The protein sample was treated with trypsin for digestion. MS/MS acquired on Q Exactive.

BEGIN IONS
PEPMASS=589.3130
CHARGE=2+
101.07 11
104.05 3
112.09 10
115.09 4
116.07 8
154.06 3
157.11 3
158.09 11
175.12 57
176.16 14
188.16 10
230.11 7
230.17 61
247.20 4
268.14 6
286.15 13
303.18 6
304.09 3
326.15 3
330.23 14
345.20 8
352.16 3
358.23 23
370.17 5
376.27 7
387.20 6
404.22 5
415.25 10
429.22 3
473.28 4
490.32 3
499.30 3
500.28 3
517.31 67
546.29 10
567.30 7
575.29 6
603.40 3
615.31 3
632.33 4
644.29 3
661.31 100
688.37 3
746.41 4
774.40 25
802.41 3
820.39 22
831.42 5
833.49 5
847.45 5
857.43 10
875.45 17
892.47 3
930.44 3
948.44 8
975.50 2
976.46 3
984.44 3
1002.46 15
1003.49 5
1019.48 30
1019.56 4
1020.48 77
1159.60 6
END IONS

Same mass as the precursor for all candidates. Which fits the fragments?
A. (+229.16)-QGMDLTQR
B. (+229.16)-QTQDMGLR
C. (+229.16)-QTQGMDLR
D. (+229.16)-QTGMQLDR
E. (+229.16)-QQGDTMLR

A: (+229.16)-QGMDLTQR. Per candidate, the matched b and y ions number 12 for A, 4 for B, 4 for C, 4 for D and 4 for E.

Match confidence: confident
Peaks accounted for: y1 (175.12), y2 (303.18), y3 (404.22), y4 (517.31), y5 (632.33), y7 (820.39), b1 (358.23), b2 (415.25), b3 (546.29), b4 (661.31), b5 (774.40), b6 (875.45), y1-H2O (157.11), y1-NH3 (158.09), y2-NH3 (286.15), y3-NH3 (387.20), y4-H2O (499.30), y4-NH3 (500.28), y5-NH3 (615.31), b4-NH3 (644.29), b6-H2O (857.43), a1 (330.23), a5 (746.41), a6 (847.45), TQ internal (230.11), GMD internal (304.09), imm(Q) (101.07), imm(M) (104.05), imm(R-NH3) (112.09), cleaved tag (230.17)